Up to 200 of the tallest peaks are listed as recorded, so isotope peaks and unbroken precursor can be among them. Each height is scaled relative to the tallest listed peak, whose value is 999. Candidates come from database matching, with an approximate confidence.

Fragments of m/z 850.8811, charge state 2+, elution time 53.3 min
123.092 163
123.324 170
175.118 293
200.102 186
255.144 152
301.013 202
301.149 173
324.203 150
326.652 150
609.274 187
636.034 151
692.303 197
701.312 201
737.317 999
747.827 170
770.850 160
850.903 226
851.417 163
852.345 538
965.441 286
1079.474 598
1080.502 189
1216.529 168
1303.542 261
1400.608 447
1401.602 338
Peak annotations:
175.118	y1
737.317	y6
965.441	y8
1079.474	y9
1216.529	y10
1303.542	y11
1400.608	y12
200.102	b3
301.149	b4
692.303	y12-17^2+
770.850	y14-18^2+
1401.602	y12 M+1
ID: AAGTPSHNLDGWMMGR, probability 99%
Mods: none; Precursor error: -4.8 ppm; Backbone bonds with an ion: 8 of 15; Protein's organism: Nitrospira moscoviensis; Measured neutral mass: 1699.748 Da

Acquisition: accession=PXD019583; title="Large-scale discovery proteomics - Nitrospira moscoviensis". organism=Nitrospira moscoviensis. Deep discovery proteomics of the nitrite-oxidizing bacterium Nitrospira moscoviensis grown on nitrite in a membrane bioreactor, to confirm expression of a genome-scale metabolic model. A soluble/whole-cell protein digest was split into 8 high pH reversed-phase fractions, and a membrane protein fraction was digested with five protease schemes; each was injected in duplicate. The digest was prepared with trypsin. The peptides were measured on Q Exactive.